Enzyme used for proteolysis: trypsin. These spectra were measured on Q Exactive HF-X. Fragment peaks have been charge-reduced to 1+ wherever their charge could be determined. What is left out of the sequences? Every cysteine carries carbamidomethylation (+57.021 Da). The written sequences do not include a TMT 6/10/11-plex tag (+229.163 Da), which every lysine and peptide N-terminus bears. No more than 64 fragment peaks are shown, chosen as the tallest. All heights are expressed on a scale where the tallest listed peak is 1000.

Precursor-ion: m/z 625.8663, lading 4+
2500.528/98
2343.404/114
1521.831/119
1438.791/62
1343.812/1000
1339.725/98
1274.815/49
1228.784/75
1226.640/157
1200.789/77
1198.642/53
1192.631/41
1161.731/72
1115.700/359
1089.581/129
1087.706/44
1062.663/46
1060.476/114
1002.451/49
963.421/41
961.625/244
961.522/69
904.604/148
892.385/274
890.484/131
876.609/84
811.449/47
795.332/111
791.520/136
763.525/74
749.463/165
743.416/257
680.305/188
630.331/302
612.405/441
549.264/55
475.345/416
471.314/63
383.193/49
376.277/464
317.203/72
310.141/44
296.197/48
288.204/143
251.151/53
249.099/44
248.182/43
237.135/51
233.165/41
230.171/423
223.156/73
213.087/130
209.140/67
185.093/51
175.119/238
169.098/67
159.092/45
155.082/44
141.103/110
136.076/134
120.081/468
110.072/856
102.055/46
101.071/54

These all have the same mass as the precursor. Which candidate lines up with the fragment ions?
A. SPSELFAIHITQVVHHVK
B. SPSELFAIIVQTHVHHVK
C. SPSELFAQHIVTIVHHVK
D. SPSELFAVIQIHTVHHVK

It's C: SPSELFAQHIVTIVHHVK.

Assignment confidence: high, 99%
Peak labels: {"101.071": "Imm-Q", "102.055": "Imm-E", "110.072": "Imm-H", "120.081": "Imm-F", "185.093": "int(PS)", "209.140": "int(VH-CO)", "223.156": "int(HI-CO)", "230.171": "intact tag", "237.135": "int(VH)", "251.151": "int(HI)", "317.203": "b1", "376.277": "y1", "475.345": "y2", "612.405": "y3", "630.331": "b4", "743.416": "b5", "749.463": "y4", "890.484": "b6", "961.522": "b7", "961.625": "y6", "1062.663": "y7", "1089.581": "b8", "1161.731": "y8", "1198.642": "a9", "1226.640": "b9", "1274.815": "y9", "1339.725": "b10", "1438.791": "b11", "1521.831": "b12-H2O"}